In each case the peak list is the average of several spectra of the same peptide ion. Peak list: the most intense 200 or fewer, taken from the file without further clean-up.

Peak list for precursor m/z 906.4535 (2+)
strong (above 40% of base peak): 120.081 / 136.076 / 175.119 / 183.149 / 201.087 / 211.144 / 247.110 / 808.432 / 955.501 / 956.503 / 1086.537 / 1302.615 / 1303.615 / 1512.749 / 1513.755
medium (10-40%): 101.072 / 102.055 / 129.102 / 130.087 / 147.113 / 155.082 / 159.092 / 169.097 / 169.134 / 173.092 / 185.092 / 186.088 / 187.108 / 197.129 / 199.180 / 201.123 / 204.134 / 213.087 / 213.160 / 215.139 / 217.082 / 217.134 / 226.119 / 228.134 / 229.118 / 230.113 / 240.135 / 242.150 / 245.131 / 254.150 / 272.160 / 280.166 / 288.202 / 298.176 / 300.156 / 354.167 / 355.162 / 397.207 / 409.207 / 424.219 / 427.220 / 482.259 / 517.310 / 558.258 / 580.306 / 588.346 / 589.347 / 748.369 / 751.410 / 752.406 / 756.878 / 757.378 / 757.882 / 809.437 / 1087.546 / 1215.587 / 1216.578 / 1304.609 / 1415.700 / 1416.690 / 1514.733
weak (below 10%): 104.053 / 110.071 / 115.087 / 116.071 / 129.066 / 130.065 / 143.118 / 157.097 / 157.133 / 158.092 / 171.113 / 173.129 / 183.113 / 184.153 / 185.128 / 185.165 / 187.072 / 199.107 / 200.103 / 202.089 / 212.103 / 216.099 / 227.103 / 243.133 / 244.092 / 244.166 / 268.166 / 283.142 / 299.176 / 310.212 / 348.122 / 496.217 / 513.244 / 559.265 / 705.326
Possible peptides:
#1 AEVPLSEMFGYATQLR, 99%
Modified residues: none
Molecular formula: C81H126N20O25S
Theoretical neutral mass: 1810.8924 Da
Share of listed intensity explained: 72%
Bonds covered: 13 of 15
Species: Escherichia coli
Order not shown by the fragments: A1-E2, T13-Q14
Interpreted peaks: y1 (175.119), y2 (288.202), y4 (517.310), y5 (588.346), y6 (751.410), y7 (808.432), y8 (955.501), y9 (1086.537), y10 (1215.587), y11 (1302.615), y12 (1415.700), y13 (1512.749), y13(2+) (756.878), b2 (201.087), b3 (300.156), b4 (397.207), y1-NH3 (158.092), y13-NH3(2+) (748.369), a2 (173.092), a3 (272.160), internal-VP-CO (169.134), internal-LS-CO (173.129), internal-LS-H2O (183.113), internal-PL-CO (183.149), internal-VP (197.129), internal-LS (201.123), internal-PL (211.144), internal-TQ-H2O (212.103), internal-SE (217.082), internal-EV (229.118), internal-TQ (230.113), internal-QL (242.150), internal-PLS-H2O (280.166), internal-PLS (298.176), internal-VPL (310.212), internal-SEM (348.122), internal-PLSE (427.220), internal-PLSEM (558.258), internal-PLSEMF (705.326), imm Q (101.072), imm E (102.055), imm M (104.053), imm F (120.081), imm Y (136.076), internal-PL-CO M+1 (184.153), b2 M+1 (202.089), internal-PLS M+1 (299.176), internal-PLSEM M+1 (559.265), y5 M+1 (589.347), y6 M+1 (752.406), y13(2+) M+1 (757.378), y13(2+) M+2 (757.882), y7 M+1 (809.437), y8 M+1 (956.503), y9 M+1 (1087.546), y10 M+1 (1216.578), y11 M+1 (1303.615), y11 M+2 (1304.609), y12 M+1 (1416.690), y13 M+1 (1513.755)

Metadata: Species of origin: Escherichia coli. MS/MS fragmentation: HCD.